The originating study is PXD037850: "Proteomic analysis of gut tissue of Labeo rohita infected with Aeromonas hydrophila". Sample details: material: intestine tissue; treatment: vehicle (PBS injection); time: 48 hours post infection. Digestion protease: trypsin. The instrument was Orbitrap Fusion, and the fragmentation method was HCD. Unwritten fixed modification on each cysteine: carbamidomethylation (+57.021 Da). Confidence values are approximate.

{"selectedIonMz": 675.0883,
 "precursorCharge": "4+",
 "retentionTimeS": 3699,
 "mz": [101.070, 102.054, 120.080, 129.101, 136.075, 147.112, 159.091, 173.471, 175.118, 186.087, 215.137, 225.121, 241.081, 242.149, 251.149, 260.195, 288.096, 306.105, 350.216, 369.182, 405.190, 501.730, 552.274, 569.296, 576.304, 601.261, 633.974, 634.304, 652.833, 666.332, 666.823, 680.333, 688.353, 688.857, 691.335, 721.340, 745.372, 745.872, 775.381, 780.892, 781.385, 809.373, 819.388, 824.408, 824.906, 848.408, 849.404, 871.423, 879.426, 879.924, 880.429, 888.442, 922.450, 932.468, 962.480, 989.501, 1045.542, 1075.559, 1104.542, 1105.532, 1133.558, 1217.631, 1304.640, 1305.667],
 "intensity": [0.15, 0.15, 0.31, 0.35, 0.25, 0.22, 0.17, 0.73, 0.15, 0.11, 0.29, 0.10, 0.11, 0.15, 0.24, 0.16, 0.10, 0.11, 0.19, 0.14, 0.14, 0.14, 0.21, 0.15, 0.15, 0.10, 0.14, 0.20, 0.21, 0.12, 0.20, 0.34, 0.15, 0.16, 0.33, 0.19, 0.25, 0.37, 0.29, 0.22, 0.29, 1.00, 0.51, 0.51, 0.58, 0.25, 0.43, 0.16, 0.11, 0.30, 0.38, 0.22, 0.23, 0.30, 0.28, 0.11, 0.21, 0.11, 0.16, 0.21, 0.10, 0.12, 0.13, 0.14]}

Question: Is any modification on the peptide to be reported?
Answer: No modifications to list.

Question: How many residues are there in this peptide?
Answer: A total of 24 residues.

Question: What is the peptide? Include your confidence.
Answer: IHVSDQELQSANASIDDSRLEELK
Assignment confidence: high
Alternative assignments: none in contention

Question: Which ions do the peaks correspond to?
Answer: 101.07 [Imm-Q]; 102.05 [Imm-E]; 129.10 [y1-H2O]; 147.11 [y1]; 251.15 [b2]; 260.20 [y2]; 350.22 [b3]; 405.19 [b7++]; 552.27 [b5]; 652.83 [y11++]; 680.33 [b6]; 688.35 [y12++]; 688.86 [y12++ isotope]; 745.37 [y13++]; 745.87 [y13++ isotope]; 780.89 [y14++]; 809.37 [b7]; 824.41 [y15++]; 824.91 [y15++ isotope]; 879.43 [y16-H2O++]; 879.92 [y16-NH3++]; 880.43 [y16-NH3++ isotope]; 888.44 [y16++]; 922.45 [b8]; 1104.54 [y9]; 1217.63 [y10]
Further peaks fit a co-eluting peptide: WSLLQDQTTTR (2+, m/z 674.85): 175.12 [y1]; 721.34 [y6]; 849.40 [y7]; 871.42 [b7]; 962.48 [y8]